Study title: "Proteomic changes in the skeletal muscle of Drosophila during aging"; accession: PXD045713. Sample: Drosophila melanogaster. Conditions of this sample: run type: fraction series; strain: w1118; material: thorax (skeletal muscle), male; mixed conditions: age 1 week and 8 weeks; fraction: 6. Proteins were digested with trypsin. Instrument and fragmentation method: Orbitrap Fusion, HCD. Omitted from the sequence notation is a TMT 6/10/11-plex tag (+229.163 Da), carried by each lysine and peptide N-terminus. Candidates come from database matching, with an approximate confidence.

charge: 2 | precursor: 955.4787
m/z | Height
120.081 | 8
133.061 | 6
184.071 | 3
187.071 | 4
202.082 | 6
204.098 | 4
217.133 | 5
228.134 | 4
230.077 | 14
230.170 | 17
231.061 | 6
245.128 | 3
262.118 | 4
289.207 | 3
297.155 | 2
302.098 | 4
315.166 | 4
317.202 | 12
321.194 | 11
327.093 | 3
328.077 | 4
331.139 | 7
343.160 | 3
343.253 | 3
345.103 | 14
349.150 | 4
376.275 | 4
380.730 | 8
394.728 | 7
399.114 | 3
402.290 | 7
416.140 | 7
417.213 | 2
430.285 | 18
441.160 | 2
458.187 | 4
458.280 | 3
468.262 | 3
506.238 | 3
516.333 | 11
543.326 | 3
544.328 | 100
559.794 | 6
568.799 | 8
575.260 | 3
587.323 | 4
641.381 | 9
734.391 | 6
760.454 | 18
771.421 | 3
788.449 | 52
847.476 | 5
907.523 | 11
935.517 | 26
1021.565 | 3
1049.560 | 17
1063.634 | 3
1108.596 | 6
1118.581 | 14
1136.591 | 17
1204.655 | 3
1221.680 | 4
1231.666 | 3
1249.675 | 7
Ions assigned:
immonium F	120.081
y1	133.061
internal-NS-H2O	184.071
y2-NH3	187.071
internal-NS	202.082
y2	204.098
internal-PF-CO	217.133
internal-LN	228.134
internal-ND	230.077
tag ion	230.170
internal-DD	231.061
internal-PF	245.128
internal-FN	262.118
a1	289.207
internal-NSL-H2O	297.155
y3-NH3	302.098
internal-NSL	315.166
b1	317.202
internal-FNS-H2O	331.139
internal-LND	343.160
internal-NDD	345.103
internal-FNS	349.150
a2	402.290
y4-H2O	416.140
b2	430.285
internal-LNDD	458.187
internal-NPFF	506.238
a3	516.333
b3	544.328
b4	641.381
a5	760.454
b5-NH3	771.421
b5	788.449
a6	907.523
b6	935.517
a7	1021.565
b7	1049.560
a8	1108.596
b8-H2O	1118.581
b8	1136.591
a9	1221.680
b9-H2O	1231.666
b9	1249.675
Best candidate: SLNPFFNSLLNDDAN
Probability: 0.99
Calculated mass: 1908.9420 Da; Share of listed intensity explained: 83%; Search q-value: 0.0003; Taxon: Drosophila melanogaster; Precursor neutral mass: 1908.943 Da; Residues whose order the peaks leave open: L10-D13
Probable second peptide in the scan: LDEFLPIYSQVK [z=2] - y1 376.275, b2 458.280, b3 587.323, b4 734.391, b5 847.476, y7 1063.634